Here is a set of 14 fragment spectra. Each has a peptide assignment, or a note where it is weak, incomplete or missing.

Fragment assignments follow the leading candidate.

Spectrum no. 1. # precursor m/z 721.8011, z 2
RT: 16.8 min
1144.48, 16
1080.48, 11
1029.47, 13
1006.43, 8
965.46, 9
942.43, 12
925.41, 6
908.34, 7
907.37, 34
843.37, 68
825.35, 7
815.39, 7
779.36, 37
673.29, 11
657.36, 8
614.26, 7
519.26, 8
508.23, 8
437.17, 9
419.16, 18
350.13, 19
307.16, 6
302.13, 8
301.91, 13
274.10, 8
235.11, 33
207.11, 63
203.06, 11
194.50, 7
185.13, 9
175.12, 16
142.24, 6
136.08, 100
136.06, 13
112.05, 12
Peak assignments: 136.08 [imm. Y] | 175.12 [y1] | 203.06 [int DS] | 207.11 [a2] | 235.11 [b2] | 302.13 [int DSV] | 350.13 [b3] | 419.16 [b4-H2O] | 437.17 [b4] | 843.37 [y7-CH4SO] | 907.37 [y7] | 942.43 [y8-CH4SO] | 1006.43 [y8] | 1029.47 [y9-CH4SO]
Potential peptides: {"YADSVSM[Oxidation]TM[Oxidation]SYR": 0.90}
Neutral mass: 1441.588 Da

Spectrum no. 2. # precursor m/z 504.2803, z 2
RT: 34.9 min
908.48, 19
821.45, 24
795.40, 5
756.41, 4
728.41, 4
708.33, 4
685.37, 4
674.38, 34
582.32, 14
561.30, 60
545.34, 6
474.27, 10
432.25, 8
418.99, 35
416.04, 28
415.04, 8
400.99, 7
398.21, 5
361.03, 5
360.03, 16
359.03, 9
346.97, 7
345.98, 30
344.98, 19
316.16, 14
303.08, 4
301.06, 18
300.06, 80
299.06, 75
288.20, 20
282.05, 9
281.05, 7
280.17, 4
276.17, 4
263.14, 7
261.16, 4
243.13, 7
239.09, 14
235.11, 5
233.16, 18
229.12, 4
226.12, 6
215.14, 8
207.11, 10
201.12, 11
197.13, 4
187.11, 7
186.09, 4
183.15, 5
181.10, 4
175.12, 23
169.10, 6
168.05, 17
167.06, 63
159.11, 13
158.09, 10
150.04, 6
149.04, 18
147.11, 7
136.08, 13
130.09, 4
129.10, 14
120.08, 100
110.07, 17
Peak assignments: 120.08 [imm. F] | 158.09 [y1-NH3] | 159.11 [a2] | 169.10 [b2-H2O] | 175.12 [y1] | 187.11 [b2] | 288.20 [y2] | 316.16 [b3-H2O] | 474.27 [y4] | 561.30 [y5] | 674.38 [y6] | 821.45 [y7] | 908.48 [y8]
Potential peptides: {"VSFISGEIR": 0.99}
Neutral mass: 1006.546 Da

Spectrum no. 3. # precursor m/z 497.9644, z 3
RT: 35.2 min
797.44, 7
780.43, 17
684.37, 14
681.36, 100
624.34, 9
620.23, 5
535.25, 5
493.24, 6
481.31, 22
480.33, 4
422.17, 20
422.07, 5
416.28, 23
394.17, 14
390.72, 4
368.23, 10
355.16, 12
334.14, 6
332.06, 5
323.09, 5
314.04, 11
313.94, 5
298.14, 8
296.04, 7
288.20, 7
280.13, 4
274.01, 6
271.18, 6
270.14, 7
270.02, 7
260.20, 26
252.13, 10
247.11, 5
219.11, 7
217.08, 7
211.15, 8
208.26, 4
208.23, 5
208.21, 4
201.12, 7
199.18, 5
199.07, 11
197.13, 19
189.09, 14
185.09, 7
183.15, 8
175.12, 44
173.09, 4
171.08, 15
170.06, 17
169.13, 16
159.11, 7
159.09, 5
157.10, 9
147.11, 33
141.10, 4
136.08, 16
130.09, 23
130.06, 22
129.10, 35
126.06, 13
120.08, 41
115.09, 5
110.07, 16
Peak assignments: none made
Potential peptides: unknown
Neutral mass: 1490.871 Da

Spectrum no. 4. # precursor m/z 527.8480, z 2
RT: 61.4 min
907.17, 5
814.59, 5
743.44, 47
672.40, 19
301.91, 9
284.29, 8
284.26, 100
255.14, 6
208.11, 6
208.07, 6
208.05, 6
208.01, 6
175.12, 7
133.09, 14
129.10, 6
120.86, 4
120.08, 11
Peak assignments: none made
Potential peptides: no confident match
Neutral mass: 1053.681 Da

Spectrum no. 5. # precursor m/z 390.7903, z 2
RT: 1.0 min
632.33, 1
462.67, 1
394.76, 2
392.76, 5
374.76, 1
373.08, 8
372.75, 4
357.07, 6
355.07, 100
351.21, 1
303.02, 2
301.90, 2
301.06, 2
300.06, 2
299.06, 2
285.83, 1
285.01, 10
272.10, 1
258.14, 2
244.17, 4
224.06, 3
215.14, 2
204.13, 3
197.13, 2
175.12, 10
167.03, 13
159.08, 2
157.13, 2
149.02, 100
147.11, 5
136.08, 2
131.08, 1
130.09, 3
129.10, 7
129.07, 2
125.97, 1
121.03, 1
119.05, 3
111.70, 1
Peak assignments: none made
Potential peptides: none found
Neutral mass: 779.566 Da

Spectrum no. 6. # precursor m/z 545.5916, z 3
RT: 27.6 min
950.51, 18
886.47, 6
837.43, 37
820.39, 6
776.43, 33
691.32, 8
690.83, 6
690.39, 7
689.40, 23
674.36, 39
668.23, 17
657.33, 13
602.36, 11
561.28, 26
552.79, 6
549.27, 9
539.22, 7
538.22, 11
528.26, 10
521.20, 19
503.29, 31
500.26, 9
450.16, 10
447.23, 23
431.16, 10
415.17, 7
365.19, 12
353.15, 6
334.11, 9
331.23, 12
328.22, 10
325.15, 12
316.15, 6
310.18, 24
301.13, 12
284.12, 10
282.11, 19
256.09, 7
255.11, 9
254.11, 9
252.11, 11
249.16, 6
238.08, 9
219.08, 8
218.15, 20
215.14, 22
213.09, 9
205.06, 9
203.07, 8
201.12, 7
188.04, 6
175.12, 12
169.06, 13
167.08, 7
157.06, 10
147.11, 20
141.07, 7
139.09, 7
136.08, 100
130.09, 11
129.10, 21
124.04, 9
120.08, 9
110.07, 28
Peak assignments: none made
Potential peptides: unidentified
Neutral mass: 1633.753 Da

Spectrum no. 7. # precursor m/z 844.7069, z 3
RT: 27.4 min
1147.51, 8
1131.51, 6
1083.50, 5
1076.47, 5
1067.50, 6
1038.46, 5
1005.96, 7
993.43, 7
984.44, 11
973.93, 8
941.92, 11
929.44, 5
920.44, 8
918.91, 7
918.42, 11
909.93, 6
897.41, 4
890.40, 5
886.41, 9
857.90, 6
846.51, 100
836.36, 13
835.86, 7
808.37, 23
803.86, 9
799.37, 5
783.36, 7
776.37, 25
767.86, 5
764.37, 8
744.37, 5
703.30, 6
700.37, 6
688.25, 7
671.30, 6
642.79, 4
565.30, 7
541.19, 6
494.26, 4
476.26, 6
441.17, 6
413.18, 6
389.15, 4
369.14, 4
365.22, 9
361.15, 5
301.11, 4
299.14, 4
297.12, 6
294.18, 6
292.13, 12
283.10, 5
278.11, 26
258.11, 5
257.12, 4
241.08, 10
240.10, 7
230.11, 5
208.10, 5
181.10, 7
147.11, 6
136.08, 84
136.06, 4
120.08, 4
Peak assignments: 136.08 [imm. Y] | 278.11 [b3] | 301.11 [int DGQ] | 413.18 [a4] | 441.17 [b4] | 476.26 [int PLGHA] | 671.30 [y14-CH4SO++] | 700.37 [y7-CH4SO] | 703.30 [y14++] | 764.37 [y7] | 776.37 [y16-CH4SO++] | 799.37 [y16-H2O++] | 808.37 [y16++] | 886.41 [y18-CH4SO++] | 918.42 [y18++] | 929.44 [y10-CH4SO] | 973.93 [y19-NH3++] | 993.43 [y10] | 1076.47 [y11-CH4SO] | 1147.51 [y12-CH4SO]
Potential peptides: {"GGYYQQGYPLGHAM[Oxidation]GGDGQM[Oxidation]LSGR": 0.90}
Neutral mass: 2531.099 Da

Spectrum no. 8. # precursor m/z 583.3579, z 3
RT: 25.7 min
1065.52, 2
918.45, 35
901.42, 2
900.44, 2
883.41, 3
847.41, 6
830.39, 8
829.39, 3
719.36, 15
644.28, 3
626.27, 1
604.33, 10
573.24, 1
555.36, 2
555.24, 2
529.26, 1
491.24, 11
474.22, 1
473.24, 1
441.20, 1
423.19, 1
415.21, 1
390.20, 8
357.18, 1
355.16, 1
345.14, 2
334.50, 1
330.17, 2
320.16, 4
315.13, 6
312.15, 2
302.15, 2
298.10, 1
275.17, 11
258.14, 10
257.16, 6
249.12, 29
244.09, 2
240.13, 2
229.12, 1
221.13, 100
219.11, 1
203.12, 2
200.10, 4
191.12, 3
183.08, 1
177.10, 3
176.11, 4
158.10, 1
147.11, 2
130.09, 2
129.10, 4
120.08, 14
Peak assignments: none made
Potential peptides: no reliable match
Neutral mass: 1747.052 Da

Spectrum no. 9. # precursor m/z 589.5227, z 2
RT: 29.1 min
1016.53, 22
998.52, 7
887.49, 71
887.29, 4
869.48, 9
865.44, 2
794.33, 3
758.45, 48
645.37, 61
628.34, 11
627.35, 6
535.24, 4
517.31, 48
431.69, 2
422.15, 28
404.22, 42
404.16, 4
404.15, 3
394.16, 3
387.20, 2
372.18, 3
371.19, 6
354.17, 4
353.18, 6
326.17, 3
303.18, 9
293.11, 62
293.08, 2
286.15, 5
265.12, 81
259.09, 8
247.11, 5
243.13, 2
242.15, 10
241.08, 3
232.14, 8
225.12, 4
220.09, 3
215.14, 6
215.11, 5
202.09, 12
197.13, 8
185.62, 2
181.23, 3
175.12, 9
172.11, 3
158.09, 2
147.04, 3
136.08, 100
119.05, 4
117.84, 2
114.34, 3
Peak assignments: none made
Potential peptides: unidentified
Neutral mass: 1177.031 Da

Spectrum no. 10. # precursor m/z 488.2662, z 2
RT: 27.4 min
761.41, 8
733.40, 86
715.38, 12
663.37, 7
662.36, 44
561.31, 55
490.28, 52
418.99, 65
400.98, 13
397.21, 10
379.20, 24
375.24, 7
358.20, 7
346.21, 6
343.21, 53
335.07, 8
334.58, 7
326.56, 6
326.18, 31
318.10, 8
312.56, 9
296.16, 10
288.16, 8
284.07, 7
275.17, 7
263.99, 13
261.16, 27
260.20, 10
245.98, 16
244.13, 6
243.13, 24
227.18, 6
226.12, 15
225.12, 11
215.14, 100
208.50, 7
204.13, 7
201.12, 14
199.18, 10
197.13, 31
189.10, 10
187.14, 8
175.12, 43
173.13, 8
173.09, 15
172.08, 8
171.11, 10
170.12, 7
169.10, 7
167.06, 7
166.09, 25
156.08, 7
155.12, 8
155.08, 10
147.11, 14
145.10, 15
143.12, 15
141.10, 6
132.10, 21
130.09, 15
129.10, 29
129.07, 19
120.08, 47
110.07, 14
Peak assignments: 120.08 [imm. F] | 141.10 [int PA-CO] | 145.10 [int AT-CO] | 155.08 [int AT-H2O] | 169.10 [int PA] | 173.09 [int AT] | 175.12 [y1] | 215.14 [a2] | 225.12 [b2-H2O] | 226.12 [int ATA-H2O] | 243.13 [b2] | 244.13 [int ATA] | 296.16 [b3-H2O] | 326.18 [y3-NH3] | 343.21 [y3] | 358.20 [y7-H2O++] | 397.21 [b4-H2O] | 490.28 [y4] | 561.31 [y5] | 662.36 [y6] | 715.38 [y7-H2O] | 733.40 [y7]
Potential peptides: {"EIATAFPAR": 0.98}
Neutral mass: 974.518 Da

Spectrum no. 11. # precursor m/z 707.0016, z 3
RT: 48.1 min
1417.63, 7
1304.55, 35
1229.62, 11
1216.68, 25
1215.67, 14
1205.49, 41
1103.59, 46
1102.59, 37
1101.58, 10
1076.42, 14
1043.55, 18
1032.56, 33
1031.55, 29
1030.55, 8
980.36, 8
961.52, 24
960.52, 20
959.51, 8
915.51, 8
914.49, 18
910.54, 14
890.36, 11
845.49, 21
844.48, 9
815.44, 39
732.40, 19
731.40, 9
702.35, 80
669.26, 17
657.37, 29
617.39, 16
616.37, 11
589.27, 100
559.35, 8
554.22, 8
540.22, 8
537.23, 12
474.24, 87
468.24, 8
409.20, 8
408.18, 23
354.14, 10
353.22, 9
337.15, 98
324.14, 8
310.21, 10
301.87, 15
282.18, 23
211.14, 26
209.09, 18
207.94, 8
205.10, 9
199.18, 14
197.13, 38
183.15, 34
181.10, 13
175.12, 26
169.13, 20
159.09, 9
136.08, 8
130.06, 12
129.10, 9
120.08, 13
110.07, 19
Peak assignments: 110.07 [imm. H] | 159.09 [imm. W] | 175.12 [y1] | 181.10 [a2] | 209.09 [b2] | 324.14 [int HW] | 337.15 [b3] | 354.14 [int SEH] | 408.18 [b4] | 474.24 [y4] | 537.23 [b5] | 540.22 [int SEHW] | 589.27 [y5] | 702.35 [y6] | 815.44 [y7] | 890.36 [b8] | 914.49 [y8] | 1043.55 [y9] | 1205.49 [b10] | 1229.62 [y10] | 1304.55 [b11] | 1417.63 [b12]
Potential peptides: {"[Gln->pyro-Glu]-QPQAESEHWEVLIDGNQR": 0.99}
Neutral mass: 2117.983 Da

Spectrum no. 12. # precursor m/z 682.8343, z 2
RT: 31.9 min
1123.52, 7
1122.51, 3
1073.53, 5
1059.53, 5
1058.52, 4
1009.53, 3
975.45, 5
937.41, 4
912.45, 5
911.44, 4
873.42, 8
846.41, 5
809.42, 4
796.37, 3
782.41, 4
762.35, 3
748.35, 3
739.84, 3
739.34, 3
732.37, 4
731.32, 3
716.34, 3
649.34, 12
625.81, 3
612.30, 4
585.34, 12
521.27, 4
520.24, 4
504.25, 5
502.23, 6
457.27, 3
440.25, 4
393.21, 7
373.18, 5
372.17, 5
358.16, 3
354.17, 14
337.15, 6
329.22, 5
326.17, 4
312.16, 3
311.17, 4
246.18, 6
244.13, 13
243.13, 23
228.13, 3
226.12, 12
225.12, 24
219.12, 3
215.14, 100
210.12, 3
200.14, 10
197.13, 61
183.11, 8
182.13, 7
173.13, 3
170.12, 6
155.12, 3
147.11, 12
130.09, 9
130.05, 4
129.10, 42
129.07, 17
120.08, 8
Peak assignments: 129.10 [y1-H2O] | 130.09 [y1-NH3] | 147.11 [y1] | 200.14 [a2] | 210.12 [b2-H2O] | 228.13 [b2] | 311.17 [b3-H2O] | 312.16 [b3-NH3] | 873.42 [y7-CH4SO] | 937.41 [y7] | 1073.53 [y9-CH4SO]
Potential peptides: {"QVTVGYM[Oxidation]YM[Oxidation]LK": 0.50}
Neutral mass: 1363.654 Da

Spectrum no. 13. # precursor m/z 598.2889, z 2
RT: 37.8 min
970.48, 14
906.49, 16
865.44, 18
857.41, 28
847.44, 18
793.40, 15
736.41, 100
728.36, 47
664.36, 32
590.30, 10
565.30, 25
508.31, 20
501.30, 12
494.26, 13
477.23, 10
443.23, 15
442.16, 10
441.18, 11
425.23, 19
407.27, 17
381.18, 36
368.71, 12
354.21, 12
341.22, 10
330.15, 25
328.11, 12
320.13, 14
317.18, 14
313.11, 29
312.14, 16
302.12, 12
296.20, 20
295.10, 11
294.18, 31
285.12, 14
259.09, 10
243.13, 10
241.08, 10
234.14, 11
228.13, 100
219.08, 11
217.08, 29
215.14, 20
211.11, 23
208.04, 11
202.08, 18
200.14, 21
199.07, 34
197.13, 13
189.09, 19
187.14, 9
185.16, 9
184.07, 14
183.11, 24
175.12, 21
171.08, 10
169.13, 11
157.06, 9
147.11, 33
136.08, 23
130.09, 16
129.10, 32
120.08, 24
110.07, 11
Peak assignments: 120.08 [imm. F] | 129.10 [y1-H2O] | 130.09 [y1-NH3] | 147.11 [y1] | 184.07 [b3-H2O] | 202.08 [b3] | 294.18 [y2] | 312.14 [int PMT-H2O] | 313.11 [b4-H2O] | 330.15 [int PMT] | 368.71 [y6++] | 407.27 [y3] | 442.16 [b5-H2O] | 443.23 [int PMTL] | 508.31 [y4] | 590.30 [int PMTLF] | 736.41 [y6] | 847.44 [y7-H2O] | 865.44 [y7]
Potential peptides: {"GGSEEPMTLFK": 0.99}
Neutral mass: 1194.563 Da

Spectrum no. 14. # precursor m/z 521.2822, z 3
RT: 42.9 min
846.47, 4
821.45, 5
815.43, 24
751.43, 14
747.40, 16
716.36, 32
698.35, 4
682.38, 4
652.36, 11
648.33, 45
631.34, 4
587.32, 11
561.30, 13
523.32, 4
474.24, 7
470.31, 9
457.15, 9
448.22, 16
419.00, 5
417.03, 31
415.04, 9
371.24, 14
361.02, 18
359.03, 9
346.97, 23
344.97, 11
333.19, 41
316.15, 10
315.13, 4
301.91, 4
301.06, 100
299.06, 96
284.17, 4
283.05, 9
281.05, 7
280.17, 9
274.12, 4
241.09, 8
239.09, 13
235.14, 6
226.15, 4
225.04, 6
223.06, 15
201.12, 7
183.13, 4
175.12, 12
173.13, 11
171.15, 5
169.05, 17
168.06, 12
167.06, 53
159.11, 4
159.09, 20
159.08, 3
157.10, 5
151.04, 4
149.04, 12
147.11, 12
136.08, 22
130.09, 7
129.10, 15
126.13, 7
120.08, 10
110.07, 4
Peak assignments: 129.10 [y1-H2O] | 130.09 [y1-NH3] | 147.11 [y1] | 159.09 [imm. W] | 226.15 [b2] | 316.15 [int SLD] | 333.19 [y2] | 448.22 [y3] | 474.24 [b4] | 523.32 [b5-CH4SO] | 561.30 [y4] | 587.32 [b5] | 648.33 [y5] | 652.36 [b6-CH4SO] | 698.35 [b6-H2O] | 716.36 [b6] | 747.40 [y6] | 751.43 [b7-CH4SO] | 815.43 [b7] | 846.47 [y7]
Potential peptides: {"KPM[Oxidation]TIEVVSLDWK": 0.99}
Neutral mass: 1560.825 Da

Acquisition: Peptides were generated by digestion with trypsin. The spectra come from Q Exactive, and fragmentation was by HCD.